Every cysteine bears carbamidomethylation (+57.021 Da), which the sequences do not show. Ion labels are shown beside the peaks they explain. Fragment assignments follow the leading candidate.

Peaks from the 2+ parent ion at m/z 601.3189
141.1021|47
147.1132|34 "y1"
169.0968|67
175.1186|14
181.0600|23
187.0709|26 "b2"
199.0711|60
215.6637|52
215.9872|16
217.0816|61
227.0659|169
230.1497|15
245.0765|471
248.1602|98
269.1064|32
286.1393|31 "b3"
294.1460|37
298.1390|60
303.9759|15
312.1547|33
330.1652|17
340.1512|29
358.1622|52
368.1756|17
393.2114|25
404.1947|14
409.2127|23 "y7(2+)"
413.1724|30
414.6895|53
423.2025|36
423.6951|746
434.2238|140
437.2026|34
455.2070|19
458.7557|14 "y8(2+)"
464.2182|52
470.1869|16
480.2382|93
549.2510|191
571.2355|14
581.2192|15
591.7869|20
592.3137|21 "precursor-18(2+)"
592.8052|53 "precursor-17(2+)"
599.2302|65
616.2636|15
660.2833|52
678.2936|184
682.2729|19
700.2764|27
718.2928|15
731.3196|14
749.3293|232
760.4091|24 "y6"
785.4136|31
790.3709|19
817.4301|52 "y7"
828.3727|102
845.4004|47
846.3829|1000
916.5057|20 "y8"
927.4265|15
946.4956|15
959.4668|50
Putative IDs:
1. EGVVGPELHHK | probable
Mods: none
Molecular formula: C53H84N16O16
Bonds covered: 5 of 10
Protein match: Plectin (PLEC, A0A3Q1MRS3)
Location: 2921-2931
Taxon: Bos taurus
Neutral mass: 1200.623 Da

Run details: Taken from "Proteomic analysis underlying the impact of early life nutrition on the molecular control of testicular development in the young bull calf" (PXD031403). This one is from Bos taurus. Testis tissue homogenized, digested with PreOmics iST kit; label-free DDA on Q Exactive HF-X with M-Class UPLC, C18 column, 85 min gradient. Conditions of this sample: material: testes parenchyma. Protease: trypsin. The experiment used HCD for fragmentation.